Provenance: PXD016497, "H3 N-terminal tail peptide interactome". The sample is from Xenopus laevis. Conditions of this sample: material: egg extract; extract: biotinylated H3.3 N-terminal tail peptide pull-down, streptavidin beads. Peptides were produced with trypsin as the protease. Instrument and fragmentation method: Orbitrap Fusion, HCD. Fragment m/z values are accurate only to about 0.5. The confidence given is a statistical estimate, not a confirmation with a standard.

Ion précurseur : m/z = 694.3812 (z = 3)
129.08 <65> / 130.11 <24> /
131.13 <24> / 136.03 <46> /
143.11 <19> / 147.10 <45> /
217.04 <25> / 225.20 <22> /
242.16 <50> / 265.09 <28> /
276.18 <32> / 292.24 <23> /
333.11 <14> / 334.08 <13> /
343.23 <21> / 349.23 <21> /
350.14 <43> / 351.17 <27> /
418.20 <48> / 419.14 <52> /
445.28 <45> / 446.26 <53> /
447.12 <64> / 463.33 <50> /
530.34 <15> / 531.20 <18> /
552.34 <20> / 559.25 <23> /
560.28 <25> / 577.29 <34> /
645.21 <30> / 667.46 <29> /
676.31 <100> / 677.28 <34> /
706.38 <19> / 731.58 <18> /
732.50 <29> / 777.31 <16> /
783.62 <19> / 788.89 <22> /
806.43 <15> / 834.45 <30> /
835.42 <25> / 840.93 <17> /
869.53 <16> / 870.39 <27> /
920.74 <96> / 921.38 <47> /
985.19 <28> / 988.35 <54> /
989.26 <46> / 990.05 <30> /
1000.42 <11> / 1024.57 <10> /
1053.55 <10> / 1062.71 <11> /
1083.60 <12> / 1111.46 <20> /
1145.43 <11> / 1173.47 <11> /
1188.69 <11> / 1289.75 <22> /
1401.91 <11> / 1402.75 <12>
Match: IQTYLQSTRPIIDLYEK
Reliability: very high, 99%
Mods: none
Chemical formula: C95H153N23O29
Calculated monoisotopic mass: 2080.1205 Da
Explained intensity: 28%
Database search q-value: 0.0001
Neutral mass: 2080.122 Da
Order not fixed by the main ion series: I1-Q2, L5-S7, T8-P10, L14-Y15
Peaks accounted for: 129.08 (y1-18), 136.03 (Y immonium), 147.10 (y1), 225.20 (b2-17), 242.16 (b2), 276.18 (y2), 343.23 (b3), 552.34 (y4), 667.46 (y5), 788.89 (y13(2+)), 806.43 (a7), 834.45 (b7), 870.39 (y14(2+)), 920.74 (y15(2+)), 1188.69 (b10)